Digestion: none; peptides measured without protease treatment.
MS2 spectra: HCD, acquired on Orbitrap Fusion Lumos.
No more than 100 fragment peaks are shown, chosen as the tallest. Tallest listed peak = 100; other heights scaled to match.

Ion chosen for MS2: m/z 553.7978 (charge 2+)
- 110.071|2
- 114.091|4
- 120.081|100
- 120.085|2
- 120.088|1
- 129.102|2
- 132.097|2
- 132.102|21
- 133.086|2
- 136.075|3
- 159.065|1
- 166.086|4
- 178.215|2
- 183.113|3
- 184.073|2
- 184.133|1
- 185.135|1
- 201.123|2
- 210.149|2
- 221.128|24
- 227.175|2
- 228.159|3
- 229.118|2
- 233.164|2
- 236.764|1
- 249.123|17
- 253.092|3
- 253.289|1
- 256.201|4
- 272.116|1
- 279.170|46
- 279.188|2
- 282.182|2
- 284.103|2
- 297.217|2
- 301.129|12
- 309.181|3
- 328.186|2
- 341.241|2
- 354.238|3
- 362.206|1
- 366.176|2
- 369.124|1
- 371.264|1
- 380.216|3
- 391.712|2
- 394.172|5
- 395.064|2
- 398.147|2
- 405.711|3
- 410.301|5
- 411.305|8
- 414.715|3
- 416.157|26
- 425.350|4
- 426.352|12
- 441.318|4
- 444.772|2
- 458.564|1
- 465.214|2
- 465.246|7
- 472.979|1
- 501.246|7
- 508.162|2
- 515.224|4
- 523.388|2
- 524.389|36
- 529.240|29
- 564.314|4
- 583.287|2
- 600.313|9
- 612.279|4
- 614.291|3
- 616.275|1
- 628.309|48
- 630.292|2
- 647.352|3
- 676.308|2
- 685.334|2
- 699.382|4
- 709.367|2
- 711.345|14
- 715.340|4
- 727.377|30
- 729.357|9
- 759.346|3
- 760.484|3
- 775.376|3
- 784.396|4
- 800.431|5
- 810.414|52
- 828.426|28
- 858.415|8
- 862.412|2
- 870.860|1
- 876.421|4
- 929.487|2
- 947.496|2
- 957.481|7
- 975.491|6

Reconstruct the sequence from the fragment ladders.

The precursor sits at m/z 553.7978 with charge 2+, so the neutral mass is 1105.581 Da.

Reading the y ions from the C-terminus, with water plus a proton (19.018) as the start:
y1 132.102: +113.084 = L/I
y2 279.170: +147.068 = F
y3 380.216: +101.046 = T
From the last y ion to the intact peptide (MH+): 726.37 = a stretch that the mass alone does not identify

We read the b series from the N-terminus, starting from a proton (1.007):
b2 301.129: +300.122 = a gap that may be H + Y, or N + W (this step gives no order)
b3 416.157: +115.028 = D
b4 529.240: +113.083 = L/I
b5 628.309: +99.069 = V
b6 727.377: +99.068 = V
b7 828.426: +101.049 = T
b8 975.491: +147.065 = F
Remainder from the last b ion to MH+ minus water: 113.09 = L/I

Putting the steps together: <300.122>DLVVTFL. This is not a full sequence. Any L could be I.

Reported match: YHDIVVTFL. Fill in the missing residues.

The gap of 300.122 is YH, calculated 300.122.
Peptide mass: 1105.581 Da (calculated).

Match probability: 99%
What each peak is: 110.071 imm H, 114.091 y_1-H2O, 120.081 imm F, 132.102 y_1, 136.075 imm Y, 183.113 internal VT-H2O, 201.123 internal VT, 221.128 internal TF-CO, 229.118 internal DI, 249.123 internal TF, 253.092 internal HD, 279.170 y_2, 301.129 b_2, 328.186 internal DIV, 362.206 y_3-H2O, 366.176 internal HDI, 380.216 y_3, 398.147 b_3-H2O, 405.711 b_7-H2O^2, 414.715 b_7^2, 416.157 b_3, 465.246 internal HDIV, 501.246 a_4, 529.240 b_4, 600.313 a_5, 628.309 b_5, 699.382 a_6, 709.367 b_6-H2O, 727.377 b_6, 800.431 a_7, 810.414 b_7-H2O, 828.426 b_7, 947.496 a_8, 957.481 b_8-H2O, 975.491 b_8